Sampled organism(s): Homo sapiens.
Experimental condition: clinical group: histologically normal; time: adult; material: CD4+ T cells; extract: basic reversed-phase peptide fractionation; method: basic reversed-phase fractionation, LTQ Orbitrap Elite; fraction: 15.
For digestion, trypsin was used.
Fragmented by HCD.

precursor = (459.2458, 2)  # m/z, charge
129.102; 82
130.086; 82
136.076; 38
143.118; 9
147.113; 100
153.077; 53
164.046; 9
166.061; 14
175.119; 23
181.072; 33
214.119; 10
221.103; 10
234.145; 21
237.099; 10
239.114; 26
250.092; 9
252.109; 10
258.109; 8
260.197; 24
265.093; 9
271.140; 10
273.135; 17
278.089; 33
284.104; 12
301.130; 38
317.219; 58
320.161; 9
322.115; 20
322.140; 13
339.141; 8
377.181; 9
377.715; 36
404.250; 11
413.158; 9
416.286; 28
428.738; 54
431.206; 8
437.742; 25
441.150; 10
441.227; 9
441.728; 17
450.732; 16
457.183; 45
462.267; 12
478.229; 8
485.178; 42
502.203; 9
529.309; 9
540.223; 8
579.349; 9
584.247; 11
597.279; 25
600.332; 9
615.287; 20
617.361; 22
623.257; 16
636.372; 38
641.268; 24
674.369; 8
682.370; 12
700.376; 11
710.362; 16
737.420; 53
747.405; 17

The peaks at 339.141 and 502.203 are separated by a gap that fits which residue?
The spacing comes out at 163.062. That corresponds to tyrosine (Y), residue mass 163.063.

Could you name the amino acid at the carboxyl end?
It is lysine (K).

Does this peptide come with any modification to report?
Yes, it has carbamylation on the N-terminus.

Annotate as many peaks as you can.
y1 +K 147.113
y2 +L 260.197
y3 +G 317.219
y4 +V 416.286
y5 +Y 579.349
y6 +G 636.372
y7 +T 737.420
b1 +[Carbamyl]-H 181.072
b3 +TG 339.141
b4 +Y 502.203
y1-H2O 129.102
y1-NH3 130.086
a1 153.077
prec-NH3(2+) 450.732
int. GYV 320.161
int. TGY 322.140
int. GYVG 377.181
Imm-Y 136.076

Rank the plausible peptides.
[Carbamyl]-HTGYVGLK [secure, 99%]

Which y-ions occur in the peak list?
y1, y2, y3, y4, y5, y6 and y7.

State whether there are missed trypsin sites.
It has none.